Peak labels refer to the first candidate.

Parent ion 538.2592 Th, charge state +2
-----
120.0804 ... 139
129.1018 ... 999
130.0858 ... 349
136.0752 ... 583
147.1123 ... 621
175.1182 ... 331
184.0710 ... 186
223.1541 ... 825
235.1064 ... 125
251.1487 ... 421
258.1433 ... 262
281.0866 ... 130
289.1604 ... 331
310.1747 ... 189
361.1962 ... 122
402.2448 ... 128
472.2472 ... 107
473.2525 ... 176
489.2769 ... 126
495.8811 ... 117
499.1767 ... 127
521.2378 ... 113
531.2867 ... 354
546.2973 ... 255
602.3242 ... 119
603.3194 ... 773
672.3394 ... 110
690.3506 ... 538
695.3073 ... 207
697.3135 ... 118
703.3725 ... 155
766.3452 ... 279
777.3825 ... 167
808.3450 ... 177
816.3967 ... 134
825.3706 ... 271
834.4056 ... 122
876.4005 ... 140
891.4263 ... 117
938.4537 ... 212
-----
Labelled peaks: 147.1123: y1, 310.1747: y2, 697.3135: y6, 825.3706: y7, 938.4537: y8, 251.1487: b2, 695.3073: b6, 766.3452: b7, 129.1018: y1-H2O, 130.0858: y1-NH3, 808.3450: y7-NH3, 361.1962: b3-H2O, 223.1541: a2, 235.1064: internal-AY, 136.0752: immonium Y
Peptide candidates: {"HIQSDNAYK": 0.99}
Molecular formula: C46H70N14O16 | Calculated monoisotopic mass: 1074.5094 Da | Error: -5.2 ppm | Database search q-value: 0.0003 | From protein: Nebulin (Neb, A0A571BF58) | Position in protein: 1180-1188 | Measured neutral mass: 1074.504 Da | Order taken from the database: S4-N6

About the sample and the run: Origin (species): Mus musculus. The proteins underwent trypsin digestion. Acquisition: HCD on Q Exactive HF.